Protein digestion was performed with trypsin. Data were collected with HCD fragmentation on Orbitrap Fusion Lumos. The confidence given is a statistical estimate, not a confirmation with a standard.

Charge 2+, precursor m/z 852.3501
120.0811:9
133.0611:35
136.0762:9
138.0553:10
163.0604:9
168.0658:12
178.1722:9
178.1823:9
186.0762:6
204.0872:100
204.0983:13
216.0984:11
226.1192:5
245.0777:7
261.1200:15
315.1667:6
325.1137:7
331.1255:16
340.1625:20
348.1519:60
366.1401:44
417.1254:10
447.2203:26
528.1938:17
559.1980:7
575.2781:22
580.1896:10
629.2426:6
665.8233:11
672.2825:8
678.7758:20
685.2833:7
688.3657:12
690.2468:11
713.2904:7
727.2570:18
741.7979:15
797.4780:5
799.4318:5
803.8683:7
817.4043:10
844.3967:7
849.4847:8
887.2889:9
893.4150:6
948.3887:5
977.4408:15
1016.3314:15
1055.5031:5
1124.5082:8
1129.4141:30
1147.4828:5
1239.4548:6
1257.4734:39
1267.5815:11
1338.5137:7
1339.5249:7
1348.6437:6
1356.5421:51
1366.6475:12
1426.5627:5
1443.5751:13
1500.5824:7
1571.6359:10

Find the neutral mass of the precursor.
(m/z − 1.00728) × 2 = 1702.686 Da.

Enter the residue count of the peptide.
Number of residues: 15.

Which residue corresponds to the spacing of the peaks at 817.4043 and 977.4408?
They sit 160.0365 apart, and that matches cysteine (C) with carbamidomethylation (residue mass 160.0306).

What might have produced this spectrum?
{"DEGDYFC(cam)ELQVSGAN": 0.99}

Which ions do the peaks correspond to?
y1 133.0611
y2 204.0983
y3 261.1200
y4 348.1519
y5 447.2203
y6 575.2781
y7 688.3657
y8 817.4043
y9 977.4408
y10 1124.5082
b2 245.0777
b4 417.1254
b5 580.1896
b6 727.2570
b7 887.2889
b8 1016.3314
b9 1129.4141
b10 1257.4734
b11 1356.5421
b12 1443.5751
b14 1571.6359
y4-NH3 331.1255
b10-H2O 1239.4548
b11-NH3 1339.5249
internal-SGA 216.0984
internal-QVS 315.1667
imm. F 120.0811
imm. Y 136.0762

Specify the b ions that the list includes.
b2, b4, b5, b6, b7, b8, b9, b10, b11, b12 and b14.